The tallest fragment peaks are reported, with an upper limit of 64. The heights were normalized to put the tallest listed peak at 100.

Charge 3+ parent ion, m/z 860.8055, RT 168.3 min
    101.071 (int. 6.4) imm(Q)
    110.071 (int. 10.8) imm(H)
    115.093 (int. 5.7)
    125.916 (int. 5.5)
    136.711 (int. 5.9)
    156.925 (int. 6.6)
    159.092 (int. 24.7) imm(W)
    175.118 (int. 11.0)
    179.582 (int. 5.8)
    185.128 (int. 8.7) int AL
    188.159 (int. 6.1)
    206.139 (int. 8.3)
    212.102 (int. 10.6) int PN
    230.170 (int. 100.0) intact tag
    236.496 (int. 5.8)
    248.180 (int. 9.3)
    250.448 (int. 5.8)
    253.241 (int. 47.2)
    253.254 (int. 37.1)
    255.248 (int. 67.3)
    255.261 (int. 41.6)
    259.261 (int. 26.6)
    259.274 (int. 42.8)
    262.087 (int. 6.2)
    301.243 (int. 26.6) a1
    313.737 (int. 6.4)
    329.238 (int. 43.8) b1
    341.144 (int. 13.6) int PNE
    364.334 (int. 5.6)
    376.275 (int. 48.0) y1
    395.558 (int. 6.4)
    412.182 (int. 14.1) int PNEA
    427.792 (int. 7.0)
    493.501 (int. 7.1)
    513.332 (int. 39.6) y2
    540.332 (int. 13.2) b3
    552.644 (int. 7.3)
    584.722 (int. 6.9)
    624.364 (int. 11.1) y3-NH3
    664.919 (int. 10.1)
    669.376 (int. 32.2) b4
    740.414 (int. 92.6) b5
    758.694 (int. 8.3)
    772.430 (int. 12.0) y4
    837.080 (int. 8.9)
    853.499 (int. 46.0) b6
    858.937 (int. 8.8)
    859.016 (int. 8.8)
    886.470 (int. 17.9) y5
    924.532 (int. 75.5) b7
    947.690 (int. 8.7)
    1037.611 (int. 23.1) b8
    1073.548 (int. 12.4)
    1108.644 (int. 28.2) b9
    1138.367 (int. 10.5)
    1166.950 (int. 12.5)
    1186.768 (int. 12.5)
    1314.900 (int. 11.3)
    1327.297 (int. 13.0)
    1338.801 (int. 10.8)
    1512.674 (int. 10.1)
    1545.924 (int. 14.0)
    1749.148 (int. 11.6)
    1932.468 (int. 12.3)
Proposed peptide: (tmt)-VPNEALALAVATEWNMQHK(tmt)
Reliability: confident, 99%
Molecular formula: C110[13C]8H188N28[15N]2O32S; Mass error: +0.4 ppm; Share of listed intensity explained: 55%; Bonds covered: 12 of 18; Protein: ATP synthase mitochondrial F1 complex assembly factor 2 (MGAL_10B018801, A0A8B6DKB7); Location: 70-88

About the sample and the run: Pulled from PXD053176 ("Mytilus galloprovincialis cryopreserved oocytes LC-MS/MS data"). The sample was sourced from Mytilus galloprovincialis. Sample details: material: oocytes; multiplexed conditions: seawater control, DMSO 1.5 M, ethylene glycol 1.5 M, each cryoprotectant with flash freezing or monitored slow freezing; fraction: 7. enzyme=trypsin. Instrument: LTQ Orbitrap Elite.